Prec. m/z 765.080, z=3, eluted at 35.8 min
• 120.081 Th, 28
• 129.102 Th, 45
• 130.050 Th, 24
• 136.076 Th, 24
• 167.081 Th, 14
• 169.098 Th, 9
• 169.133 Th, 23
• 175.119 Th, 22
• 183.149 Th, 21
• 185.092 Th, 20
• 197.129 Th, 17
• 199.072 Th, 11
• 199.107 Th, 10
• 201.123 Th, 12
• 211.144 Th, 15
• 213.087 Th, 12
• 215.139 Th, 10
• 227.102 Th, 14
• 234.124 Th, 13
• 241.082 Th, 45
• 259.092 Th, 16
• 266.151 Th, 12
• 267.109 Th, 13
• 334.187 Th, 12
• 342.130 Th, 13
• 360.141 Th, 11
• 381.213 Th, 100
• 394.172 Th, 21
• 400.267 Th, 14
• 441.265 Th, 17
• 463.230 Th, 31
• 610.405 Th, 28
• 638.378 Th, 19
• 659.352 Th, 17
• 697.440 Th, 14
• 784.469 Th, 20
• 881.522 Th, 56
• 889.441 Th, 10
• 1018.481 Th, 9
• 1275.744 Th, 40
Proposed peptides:
1. [Acetyl]-SETPVPVHEPPSLPSSPLPKR | almost certain
Mods: acetylation on the N-terminus
Formula: C103H165N27O32
Calculated monoisotopic mass: 2292.2114 Da
Share of listed intensity explained: 67%
Bonds covered: 11 of 20
Neutral mass: 2292.218 Da
Fragment matches:
175.119 → y1
400.267 → y3
610.405 → y5
697.440 → y6
784.469 → y7
881.522 → y8
441.265 → y8++
1275.744 → y12
638.378 → y12++
130.050 → b1
259.092 → b2
360.141 → b3
889.441 → b8
1018.481 → b9
241.082 → b2-H2O
342.130 → b3-H2O
167.081 → internal-PS-H2O
169.133 → internal-PV-CO
183.149 → internal-LP-CO
185.092 → internal-PS
197.129 → internal-PV
199.107 → internal-TP
201.123 → internal-SL
211.144 → internal-LP
227.102 → internal-EP
267.109 → internal-HE
334.187 → internal-PVH
463.230 → internal-PVHE
659.352 → internal-PVPVHE

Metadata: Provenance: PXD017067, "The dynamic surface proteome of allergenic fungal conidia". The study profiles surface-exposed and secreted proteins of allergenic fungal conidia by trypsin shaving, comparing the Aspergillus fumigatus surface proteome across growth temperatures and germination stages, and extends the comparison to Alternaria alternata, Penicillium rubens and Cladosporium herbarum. The sample: organism: Alternaria alternata; material: resting conidia. The protease used was trypsin. Acquisition was done on Q Exactive.